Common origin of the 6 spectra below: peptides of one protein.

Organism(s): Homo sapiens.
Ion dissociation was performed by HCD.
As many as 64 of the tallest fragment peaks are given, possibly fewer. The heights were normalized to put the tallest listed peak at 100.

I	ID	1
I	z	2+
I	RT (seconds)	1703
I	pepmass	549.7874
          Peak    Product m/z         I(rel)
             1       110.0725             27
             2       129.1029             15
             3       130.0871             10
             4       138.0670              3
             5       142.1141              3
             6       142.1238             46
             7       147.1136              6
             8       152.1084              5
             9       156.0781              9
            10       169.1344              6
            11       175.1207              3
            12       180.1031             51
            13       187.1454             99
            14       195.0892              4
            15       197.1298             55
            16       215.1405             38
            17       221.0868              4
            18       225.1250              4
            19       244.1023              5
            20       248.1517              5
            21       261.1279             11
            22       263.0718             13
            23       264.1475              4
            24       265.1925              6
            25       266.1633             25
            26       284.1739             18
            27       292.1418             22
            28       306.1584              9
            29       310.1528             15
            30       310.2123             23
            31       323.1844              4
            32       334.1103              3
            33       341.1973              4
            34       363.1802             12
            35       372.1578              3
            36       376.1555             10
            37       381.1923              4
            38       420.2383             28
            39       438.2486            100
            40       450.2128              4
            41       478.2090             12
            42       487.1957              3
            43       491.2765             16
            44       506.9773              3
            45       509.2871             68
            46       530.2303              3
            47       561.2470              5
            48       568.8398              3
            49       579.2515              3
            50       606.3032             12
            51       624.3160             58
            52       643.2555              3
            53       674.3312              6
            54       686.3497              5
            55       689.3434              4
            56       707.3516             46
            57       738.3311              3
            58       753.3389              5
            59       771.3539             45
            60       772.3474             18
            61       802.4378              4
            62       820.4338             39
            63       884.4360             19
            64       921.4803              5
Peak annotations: 147.11 = y1; 284.17 = y2; 341.20 = y3; 438.25 = y4; 509.29 = y5; 624.32 = y6; 771.35 = y7; 884.44 = y8; 215.14 = b2; 129.10 = y1-H2O; 130.09 = y1-NH3; 266.16 = y2-H2O; 323.18 = y3-H2O; 420.24 = y4-H2O; 606.30 = y6-H2O; 707.35 = y7-CH4SO; 753.34 = y7-H2O; 820.43 = y8-CH4SO; 921.48 = y9-CH4SO; 197.13 = b2-H2O; 310.21 = b3-H2O; 187.15 = a2; 195.09 = int. GH; 261.13 = int. LM(ox); 263.07 = int. M(ox)D; 292.14 = int. PGH; 334.11 = int. M(ox)DA; 363.18 = int. APGH; 376.16 = int. LM(ox)D; 110.07 = H immonium
ID: ITLM(ox)DAPGHK
How sure: 99%

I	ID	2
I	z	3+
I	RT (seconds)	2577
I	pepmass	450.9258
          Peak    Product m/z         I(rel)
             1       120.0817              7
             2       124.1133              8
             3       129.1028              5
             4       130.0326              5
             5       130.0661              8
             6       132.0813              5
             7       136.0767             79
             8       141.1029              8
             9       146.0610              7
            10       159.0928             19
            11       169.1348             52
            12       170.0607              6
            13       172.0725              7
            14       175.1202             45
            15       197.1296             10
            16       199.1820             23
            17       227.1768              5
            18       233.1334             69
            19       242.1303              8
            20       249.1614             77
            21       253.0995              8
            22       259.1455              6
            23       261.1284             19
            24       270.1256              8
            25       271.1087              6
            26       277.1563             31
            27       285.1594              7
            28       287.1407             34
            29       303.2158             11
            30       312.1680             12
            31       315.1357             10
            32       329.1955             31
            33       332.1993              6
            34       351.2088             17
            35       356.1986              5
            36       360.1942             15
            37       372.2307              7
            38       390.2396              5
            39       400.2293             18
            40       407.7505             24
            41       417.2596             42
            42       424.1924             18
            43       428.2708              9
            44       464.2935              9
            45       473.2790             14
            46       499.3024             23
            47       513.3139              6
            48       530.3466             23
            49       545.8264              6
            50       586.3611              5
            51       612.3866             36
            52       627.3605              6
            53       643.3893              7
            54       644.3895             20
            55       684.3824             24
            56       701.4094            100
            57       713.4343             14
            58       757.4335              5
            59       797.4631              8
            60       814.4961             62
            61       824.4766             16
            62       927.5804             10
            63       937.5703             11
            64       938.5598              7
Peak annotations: 175.12 = y1; 303.22 = y2; 417.26 = y3; 530.35 = y4; 644.39 = y5; 701.41 = y6; 351.21 = y6++; 814.50 = y7; 407.75 = y7++; 927.58 = y8; 464.29 = y8++; 545.83 = y9++; 261.13 = b2; 424.19 = b3; 400.23 = y3-NH3; 513.31 = y4-NH3; 627.36 = y5-NH3; 684.38 = y6-NH3; 797.46 = y7-NH3; 197.13 = b2-CH4SO; 360.19 = b3-CH4SO; 473.28 = b4-CH4SO; 586.36 = b5-CH4SO; 643.39 = b6-CH4SO; 757.43 = b7-CH4SO; 233.13 = a2; 172.07 = int. GN; 199.18 = int. LL-CO; 227.18 = int. LL; 249.16 = int. LY-CO; 277.16 = int. LY; 285.16 = int. LGN; 390.24 = int. LYL; 136.08 = Y immonium
ID: M(ox)LYLLGNINKR
How sure: 99%

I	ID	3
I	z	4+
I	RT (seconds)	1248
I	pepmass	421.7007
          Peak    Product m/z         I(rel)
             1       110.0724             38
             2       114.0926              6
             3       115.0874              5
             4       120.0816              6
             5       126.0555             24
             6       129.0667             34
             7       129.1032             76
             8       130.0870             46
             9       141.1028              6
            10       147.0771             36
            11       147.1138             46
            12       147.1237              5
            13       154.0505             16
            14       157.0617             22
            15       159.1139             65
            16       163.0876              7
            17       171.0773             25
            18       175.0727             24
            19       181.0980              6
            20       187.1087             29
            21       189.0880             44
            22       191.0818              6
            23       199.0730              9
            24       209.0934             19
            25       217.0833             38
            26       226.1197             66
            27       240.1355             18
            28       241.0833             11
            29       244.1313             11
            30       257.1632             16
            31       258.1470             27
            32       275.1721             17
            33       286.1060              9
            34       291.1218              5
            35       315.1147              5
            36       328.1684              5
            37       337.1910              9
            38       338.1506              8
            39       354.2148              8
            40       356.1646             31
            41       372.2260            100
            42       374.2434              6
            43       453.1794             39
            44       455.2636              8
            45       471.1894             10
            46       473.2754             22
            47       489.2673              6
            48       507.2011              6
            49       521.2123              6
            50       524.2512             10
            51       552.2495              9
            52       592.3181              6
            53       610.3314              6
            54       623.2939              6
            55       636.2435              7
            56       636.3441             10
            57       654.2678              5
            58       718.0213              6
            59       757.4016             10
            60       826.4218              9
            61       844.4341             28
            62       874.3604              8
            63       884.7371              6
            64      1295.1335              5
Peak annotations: 147.11 = y1; 275.17 = y2; 372.23 = y3; 473.28 = y4; 610.33 = y5; 757.40 = y6; 844.43 = y7; 187.11 = b2; 129.10 = y1-H2O; 130.09 = y1-NH3; 257.16 = y2-H2O; 258.15 = y2-NH3; 354.21 = y3-H2O; 455.26 = y4-H2O; 592.32 = y5-H2O; 826.42 = y7-H2O; 159.11 = a2; 110.07 = H immonium; 120.08 = F immonium
ID: VSSEENGHSFHTPQK
How sure: 99%

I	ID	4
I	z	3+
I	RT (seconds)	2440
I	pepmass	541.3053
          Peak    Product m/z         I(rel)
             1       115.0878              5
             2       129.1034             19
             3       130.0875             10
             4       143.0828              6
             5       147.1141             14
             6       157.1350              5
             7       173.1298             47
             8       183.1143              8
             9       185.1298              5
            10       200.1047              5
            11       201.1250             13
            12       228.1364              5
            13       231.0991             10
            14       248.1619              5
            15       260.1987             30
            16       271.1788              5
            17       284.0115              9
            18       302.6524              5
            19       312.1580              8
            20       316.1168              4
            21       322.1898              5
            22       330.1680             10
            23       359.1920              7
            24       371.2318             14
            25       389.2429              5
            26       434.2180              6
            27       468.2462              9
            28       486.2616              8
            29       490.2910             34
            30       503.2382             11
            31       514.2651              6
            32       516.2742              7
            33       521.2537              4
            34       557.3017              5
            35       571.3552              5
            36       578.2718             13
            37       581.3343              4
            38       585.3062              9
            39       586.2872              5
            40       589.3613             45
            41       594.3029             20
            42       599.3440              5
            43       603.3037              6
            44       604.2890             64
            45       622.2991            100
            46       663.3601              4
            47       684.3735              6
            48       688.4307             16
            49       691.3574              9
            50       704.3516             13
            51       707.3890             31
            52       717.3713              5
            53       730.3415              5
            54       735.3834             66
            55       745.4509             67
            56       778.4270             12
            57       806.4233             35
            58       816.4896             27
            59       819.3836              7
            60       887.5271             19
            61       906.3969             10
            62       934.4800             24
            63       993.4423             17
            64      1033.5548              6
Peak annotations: 147.11 = y1; 260.20 = y2; 389.24 = y3; 490.29 = y4; 589.36 = y5; 688.43 = y6; 745.45 = y7; 816.49 = y8; 887.53 = y9; 434.22 = b4; 521.25 = b5; 622.30 = b6; 735.38 = b7; 806.42 = b8; 934.48 = b10; 1033.55 = b11; 129.10 = y1-H2O; 130.09 = y1-NH3; 371.23 = y3-H2O; 571.36 = y5-H2O; 503.24 = b5-H2O; 604.29 = b6-H2O; 717.37 = b7-H2O; 359.19 = b7-H2O++; 594.30 = a6; 707.39 = a7; 778.43 = a8; 115.09 = int. AA-CO; 143.08 = int. AA; 157.14 = int. IA-CO; 173.13 = int. VT-CO; 183.11 = int. VT-H2O; 185.13 = int. IA; 200.10 = int. AAG; 201.13 = int. VT; 228.14 = int. AGV; 231.10 = int. TE; 312.16 = int. VTE-H2O; 330.17 = int. VTE
ID: RYGGSTIAAGVVTEIK
How sure: 99%

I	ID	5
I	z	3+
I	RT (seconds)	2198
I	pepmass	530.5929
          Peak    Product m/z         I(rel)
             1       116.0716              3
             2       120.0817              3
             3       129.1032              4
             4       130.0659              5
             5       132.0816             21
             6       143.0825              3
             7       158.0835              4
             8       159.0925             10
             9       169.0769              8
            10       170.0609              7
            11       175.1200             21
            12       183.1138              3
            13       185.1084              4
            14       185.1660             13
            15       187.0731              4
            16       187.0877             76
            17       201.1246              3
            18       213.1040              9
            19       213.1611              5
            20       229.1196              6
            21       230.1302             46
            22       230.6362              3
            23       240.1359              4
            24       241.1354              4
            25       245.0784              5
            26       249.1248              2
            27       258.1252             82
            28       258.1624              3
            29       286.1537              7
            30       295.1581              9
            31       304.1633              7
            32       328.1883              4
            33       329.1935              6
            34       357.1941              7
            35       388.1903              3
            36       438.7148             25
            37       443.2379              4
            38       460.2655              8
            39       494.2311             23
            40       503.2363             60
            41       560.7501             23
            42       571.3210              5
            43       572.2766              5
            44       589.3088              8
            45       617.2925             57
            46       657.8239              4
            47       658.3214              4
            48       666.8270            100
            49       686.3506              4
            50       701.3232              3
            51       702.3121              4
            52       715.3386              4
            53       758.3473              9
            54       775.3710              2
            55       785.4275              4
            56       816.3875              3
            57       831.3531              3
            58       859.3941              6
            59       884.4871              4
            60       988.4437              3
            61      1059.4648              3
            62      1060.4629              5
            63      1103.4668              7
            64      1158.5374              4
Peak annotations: 175.12 = y1; 304.16 = y2; 460.27 = y3; 230.64 = y3++; 589.31 = y4; 295.16 = y4++; 775.37 = y6; 388.19 = y6++; 438.71 = y7++; 503.24 = y8++; 560.75 = y9++; 617.29 = y10++; 666.83 = y11++; 258.13 = b2; 357.19 = b3; 286.15 = y2-H2O; 443.24 = y3-NH3; 572.28 = y4-NH3; 701.32 = y5-NH3; 758.35 = y6-NH3; 859.39 = y7-NH3; 988.44 = y8-NH3; 494.23 = y8-H2O++; 1103.47 = y9-NH3; 657.82 = y11-H2O++; 230.13 = a2; 185.17 = int. VL-CO; 187.07 = int. GE; 201.12 = int. LD-CO; 213.16 = int. VL; 229.12 = int. LD; 245.08 = int. DE; 328.19 = int. VLD; 159.09 = W immonium; 658.32 = y11-H2O++ M+1
ID: AWVLDETGEERER
How sure: 99%

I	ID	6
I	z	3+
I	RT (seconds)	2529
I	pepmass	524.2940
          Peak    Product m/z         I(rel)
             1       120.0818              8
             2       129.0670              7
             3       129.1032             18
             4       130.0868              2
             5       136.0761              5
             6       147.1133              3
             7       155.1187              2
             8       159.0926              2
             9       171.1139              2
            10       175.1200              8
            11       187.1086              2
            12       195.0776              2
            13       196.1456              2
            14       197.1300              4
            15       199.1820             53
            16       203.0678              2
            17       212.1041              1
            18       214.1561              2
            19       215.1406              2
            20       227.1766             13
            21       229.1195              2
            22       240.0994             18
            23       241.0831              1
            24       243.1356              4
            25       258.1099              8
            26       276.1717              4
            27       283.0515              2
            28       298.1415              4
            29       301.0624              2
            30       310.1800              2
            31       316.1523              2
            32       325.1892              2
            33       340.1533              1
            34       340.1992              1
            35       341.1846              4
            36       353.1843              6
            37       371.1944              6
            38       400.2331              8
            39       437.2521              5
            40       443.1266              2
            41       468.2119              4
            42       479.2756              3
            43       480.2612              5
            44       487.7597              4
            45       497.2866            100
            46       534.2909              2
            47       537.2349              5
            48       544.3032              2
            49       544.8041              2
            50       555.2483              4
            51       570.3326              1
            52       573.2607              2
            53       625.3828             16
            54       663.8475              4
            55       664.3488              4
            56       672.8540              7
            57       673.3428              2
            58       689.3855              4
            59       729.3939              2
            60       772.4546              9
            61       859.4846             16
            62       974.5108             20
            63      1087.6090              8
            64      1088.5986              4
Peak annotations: 175.12 = y1; 400.23 = y3; 497.29 = y4; 625.38 = y5; 772.45 = y6; 859.48 = y7; 974.51 = y8; 487.76 = y8++; 544.30 = y9++; 672.85 = y11++; 729.39 = y12++; 227.18 = b2; 479.28 = y4-H2O; 480.26 = y4-NH3; 663.85 = y11-H2O++; 199.18 = a2; 203.07 = int. DS; 215.14 = int. LE-CO; 229.12 = int. ID; 240.10 = int. EQ-H2O; 243.14 = int. LE; 258.11 = int. EQ; 276.17 = int. FK; 298.14 = int. IDS-H2O; 316.15 = int. IDS; 353.18 = int. LEQ-H2O; 371.19 = int. LEQ; 120.08 = F immonium; 544.80 = y9++ M+1; 664.35 = y11-H2O++ M+1
ID: LLEQIDSFKPPQR
How sure: 99%

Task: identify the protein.
HBS1-like protein (HBS1L, Q9Y450).

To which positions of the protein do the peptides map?
VSSEENGHSFHTPQK (181-195), MLYLLGNINKR (280-290), AWVLDETGEERER (310-322), ITLMDAPGHK (340-349), LLEQIDSFKPPQR (470-482), RYGGSTIAAGVVTEIK (668-683).

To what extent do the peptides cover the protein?
11%, that is 78 of 684 residues.